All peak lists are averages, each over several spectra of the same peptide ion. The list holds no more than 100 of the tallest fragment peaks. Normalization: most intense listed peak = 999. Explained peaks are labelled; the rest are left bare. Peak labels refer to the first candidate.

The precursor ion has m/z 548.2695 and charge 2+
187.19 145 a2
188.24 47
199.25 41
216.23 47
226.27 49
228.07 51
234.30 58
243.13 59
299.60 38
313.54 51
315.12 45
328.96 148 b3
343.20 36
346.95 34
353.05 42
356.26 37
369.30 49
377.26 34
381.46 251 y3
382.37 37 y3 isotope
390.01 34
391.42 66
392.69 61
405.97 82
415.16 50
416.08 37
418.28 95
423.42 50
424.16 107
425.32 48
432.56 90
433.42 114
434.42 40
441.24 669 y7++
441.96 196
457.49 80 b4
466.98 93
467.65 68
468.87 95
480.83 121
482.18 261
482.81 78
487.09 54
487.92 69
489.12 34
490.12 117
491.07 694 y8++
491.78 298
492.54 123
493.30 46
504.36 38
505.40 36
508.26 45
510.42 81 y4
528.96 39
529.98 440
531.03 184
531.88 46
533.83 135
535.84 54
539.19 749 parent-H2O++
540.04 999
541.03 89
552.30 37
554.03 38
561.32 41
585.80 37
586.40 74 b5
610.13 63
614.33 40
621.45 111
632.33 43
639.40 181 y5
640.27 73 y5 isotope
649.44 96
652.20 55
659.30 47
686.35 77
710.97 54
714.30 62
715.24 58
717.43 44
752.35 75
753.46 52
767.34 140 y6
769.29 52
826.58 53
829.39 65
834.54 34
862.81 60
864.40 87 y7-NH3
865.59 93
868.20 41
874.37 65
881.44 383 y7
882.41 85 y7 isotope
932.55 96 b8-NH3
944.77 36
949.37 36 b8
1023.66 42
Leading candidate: DVNKEEFSK, probability 0.99
Modifications: none
Elemental formula: C47H74N12O18
Monoisotopic mass: 1094.5244 Da
Explained intensity: 37%
Bonds covered: 7 of 8
Stretches of unproven order: F7-S8

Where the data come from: The sample material stems from Plasmodium falciparum. Fragmentation was carried out by CID. The fragment scans are low resolution (about ±0.5 m/z).